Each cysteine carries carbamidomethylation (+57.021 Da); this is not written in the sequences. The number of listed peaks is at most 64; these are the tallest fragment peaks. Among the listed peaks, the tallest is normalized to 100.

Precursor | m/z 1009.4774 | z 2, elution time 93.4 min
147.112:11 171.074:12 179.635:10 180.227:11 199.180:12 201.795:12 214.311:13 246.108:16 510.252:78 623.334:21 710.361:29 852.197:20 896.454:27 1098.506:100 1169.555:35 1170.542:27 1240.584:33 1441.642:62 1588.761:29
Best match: LSTGAFSNAASDWSLSFEK (prob. 99%)
PTMs: none | Calculated monoisotopic mass: 2016.9429 Da | Cleavages seen: 9 of 18 | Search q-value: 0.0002 | Protein match: EH domain-containing and endocytosis protein 1 (EDE1, P34216) | Organism: Saccharomyces cerevisiae | Measured neutral mass: 2016.940 Da | Order not shown by the fragments: L1-F6, S7-N8, S11-D12, S16-E18
Peak annotations:
147.112: y1
510.252: y4
623.334: y5
710.361: y6
896.454: y7
1098.506: y9
1169.555: y10
1240.584: y11
1441.642: y13
246.108: internal-STG

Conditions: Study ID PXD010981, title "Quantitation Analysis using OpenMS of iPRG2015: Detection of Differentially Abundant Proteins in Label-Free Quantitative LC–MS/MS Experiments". Source organism: Saccharomyces cerevisiae. Yeast tryptic digest (200 ng) spiked with six protein digests; reduced, iodoacetamide-alkylated, trypsin digested; 110 min C18 nanoLC gradient on Easy-nLC 1000; Q Exactive DDA top-10 HCD, profile mode. Sample details: strain: S288c (ATCC 204508); material: tryptic digest of whole cells with spiked-in protein digests; spike-in mixture: sample 1. Digestion: trypsin. MS instrument: Q Exactive | fragmentation: HCD.